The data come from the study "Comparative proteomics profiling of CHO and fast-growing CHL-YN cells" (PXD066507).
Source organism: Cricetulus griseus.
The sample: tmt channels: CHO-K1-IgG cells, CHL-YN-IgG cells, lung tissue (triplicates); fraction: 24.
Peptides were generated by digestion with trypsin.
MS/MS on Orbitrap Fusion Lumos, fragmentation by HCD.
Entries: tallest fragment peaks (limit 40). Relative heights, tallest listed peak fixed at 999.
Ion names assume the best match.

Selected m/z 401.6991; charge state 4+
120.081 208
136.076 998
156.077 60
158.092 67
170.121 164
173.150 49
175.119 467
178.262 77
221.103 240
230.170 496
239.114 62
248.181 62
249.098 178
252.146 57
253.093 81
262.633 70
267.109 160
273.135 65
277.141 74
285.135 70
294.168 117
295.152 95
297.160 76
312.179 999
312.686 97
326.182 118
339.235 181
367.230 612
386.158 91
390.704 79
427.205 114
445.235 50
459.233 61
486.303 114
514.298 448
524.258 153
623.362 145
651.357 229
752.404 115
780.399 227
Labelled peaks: y2 = 312.18, imm Y = 136.08, b1 = 367.23, cleaved tag = 230.17, y1 = 175.12, b2 = 514.30, b3 = 651.36, b4 = 780.40, imm F = 120.08, a1 = 339.24, internal-HE-H2O = 249.10, internal-HE = 267.11, y4 = 524.26, a3 = 623.36, b3 2+ = 326.18, y2-H2O = 294.17, a4 = 752.40, a2 = 486.30, y3 = 427.21, y2-NH3 = 295.15, internal-DH = 253.09, b4 2+ = 390.70, internal-FH = 285.14, y4 2+ = 262.63, y1-NH3 = 158.09, internal-HE-CO = 239.11, b5 2+ = 459.23
Best candidate: [+229.1629]-HFHEHYPDHR
Conf.: 99%
Close rivals: none found
Mods: a TMT 6/10/11-plex tag on the N-terminus
Chemical formula: C70[13C]4H99N22[15N]O18
Theoretical neutral mass: 1602.7643 Da
Mass error: +1.9 ppm
Share of listed intensity explained: 85%
Cleavages seen: 9 of 9
From protein: Terpene cyclase/mutase family member (Lss, G3H8Y0)
Neutral mass: 1602.767 Da